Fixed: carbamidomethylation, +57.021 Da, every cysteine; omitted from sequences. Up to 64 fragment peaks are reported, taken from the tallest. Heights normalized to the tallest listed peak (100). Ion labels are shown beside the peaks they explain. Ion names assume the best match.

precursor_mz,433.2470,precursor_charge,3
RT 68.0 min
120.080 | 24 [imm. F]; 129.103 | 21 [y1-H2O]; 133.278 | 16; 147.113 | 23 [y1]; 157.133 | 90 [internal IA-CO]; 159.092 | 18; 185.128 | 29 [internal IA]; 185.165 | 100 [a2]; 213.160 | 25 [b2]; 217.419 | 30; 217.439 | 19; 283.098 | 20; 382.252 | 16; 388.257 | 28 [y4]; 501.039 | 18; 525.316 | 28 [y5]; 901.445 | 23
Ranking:
#1 VIALNDFHGALK [0.90]
PTMs: none
Calculated mass: 1296.7190 Da
Backbone bonds with an ion: 4 of 11
Species: Proteus mirabilis
Neutral mass: 1296.719 Da

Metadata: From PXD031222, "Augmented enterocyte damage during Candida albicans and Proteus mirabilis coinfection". Organisms in this study: Candida albicans and Proteus mirabilis HI4320. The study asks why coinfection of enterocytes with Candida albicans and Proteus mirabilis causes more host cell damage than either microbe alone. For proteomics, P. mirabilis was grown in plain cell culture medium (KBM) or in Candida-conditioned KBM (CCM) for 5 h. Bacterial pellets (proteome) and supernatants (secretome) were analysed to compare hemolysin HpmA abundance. The sample: strain: HI4320; medium: KBM cell culture medium; treatment: none (unconditioned medium); time: 5 h. Digested with trypsin. For these measurements the instrument was Q Exactive HF.